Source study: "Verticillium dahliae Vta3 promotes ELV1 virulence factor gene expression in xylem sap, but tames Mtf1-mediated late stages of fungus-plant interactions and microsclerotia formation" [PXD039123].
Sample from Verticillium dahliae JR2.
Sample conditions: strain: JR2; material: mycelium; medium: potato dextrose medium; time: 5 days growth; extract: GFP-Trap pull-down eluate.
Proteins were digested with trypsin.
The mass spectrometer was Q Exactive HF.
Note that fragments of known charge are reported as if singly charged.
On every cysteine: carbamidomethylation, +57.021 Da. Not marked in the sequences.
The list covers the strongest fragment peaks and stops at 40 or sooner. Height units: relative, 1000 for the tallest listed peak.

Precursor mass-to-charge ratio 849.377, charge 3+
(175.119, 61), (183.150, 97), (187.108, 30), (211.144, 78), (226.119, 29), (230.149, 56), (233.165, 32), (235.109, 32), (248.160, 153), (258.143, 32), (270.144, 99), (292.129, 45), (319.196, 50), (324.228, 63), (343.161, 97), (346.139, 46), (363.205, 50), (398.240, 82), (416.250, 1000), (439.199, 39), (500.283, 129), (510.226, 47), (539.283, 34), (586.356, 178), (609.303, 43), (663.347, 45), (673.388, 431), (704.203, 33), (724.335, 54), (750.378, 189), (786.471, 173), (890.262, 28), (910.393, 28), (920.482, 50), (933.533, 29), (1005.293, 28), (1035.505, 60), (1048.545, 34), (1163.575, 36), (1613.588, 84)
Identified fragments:
y4	416.250
y7	673.388
y6	586.356
y8	786.471
y2	248.160
int. PAT	270.144
int. IP-CO	183.150
b16	1613.588
y4-H2O	398.240
int. IP	211.144
y2-H2O	230.149
b7	724.335
y3	319.196
int. SGF	292.129
b6	609.303
int. SGFF	439.199
int. LSG	258.143
b2	187.108
b3-H2O	226.119
y9	933.533
b9	910.393
Suggested sequence: VSGFFADGEGDGDEDDFLSGIPATK, probability 99%
PTMs: none
Calculated mass: 2545.1133 Da
Intensity explained: 72%
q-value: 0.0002